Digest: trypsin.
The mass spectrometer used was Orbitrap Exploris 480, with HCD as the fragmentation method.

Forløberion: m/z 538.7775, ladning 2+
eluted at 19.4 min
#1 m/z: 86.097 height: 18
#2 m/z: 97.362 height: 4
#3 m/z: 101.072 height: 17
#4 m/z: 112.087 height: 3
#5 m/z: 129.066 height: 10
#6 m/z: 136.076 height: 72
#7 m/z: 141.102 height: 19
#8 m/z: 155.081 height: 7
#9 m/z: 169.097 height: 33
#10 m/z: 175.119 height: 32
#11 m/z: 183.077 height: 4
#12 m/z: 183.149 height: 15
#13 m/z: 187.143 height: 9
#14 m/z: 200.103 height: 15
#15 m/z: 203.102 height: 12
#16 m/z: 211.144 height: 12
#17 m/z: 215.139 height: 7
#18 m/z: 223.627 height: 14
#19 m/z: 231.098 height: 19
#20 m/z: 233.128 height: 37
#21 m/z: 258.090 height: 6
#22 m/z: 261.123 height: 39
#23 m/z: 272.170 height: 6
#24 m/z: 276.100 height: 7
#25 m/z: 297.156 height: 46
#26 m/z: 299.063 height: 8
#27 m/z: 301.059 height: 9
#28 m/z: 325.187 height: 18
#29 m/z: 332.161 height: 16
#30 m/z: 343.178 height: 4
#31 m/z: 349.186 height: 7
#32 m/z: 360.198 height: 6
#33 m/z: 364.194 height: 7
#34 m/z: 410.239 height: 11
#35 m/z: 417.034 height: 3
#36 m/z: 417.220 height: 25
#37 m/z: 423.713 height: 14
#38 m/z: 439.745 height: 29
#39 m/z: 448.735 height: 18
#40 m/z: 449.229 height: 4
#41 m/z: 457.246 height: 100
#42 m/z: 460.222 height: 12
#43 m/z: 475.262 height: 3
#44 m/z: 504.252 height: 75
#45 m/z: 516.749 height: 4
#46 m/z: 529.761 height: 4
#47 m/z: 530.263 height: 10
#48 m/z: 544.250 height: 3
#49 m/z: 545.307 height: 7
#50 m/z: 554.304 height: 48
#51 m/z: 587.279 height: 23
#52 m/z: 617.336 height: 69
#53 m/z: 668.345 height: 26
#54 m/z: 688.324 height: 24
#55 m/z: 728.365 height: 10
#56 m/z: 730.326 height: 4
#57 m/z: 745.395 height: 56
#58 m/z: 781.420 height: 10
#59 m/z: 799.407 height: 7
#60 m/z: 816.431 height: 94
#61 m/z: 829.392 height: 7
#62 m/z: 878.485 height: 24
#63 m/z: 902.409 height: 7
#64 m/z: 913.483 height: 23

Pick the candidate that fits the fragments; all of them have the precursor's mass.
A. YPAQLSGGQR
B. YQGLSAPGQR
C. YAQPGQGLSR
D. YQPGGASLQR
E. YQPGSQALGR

A, peptide YPAQLSGGQR. Counting the matched b and y ions gives 12 for A, 4 for B, 5 for C, 3 for D and 3 for E.

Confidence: confident, 99%
Matched peaks: imm L/I = 86.10, imm Q = 101.07, imm R-NH3 = 112.09, imm Y = 136.08, int(PA-CO) = 141.10, int(PA) = 169.10, y1 = 175.12, int(AQ) = 200.10, a2 = 233.13, b2 = 261.12, int(PAQ) = 297.16, b3 = 332.16, y3 = 360.20, y7-H2O++ = 364.19, int(PAQL) = 410.24, y4 = 417.22, y9-NH3++ = 448.74, y9++ = 457.25, b4 = 460.22, y5 = 504.25, precursor-NH3++ = 530.26, y6 = 617.34, y7-NH3 = 728.37, y7 = 745.40, y8-NH3 = 799.41, y8 = 816.43, y9 = 913.48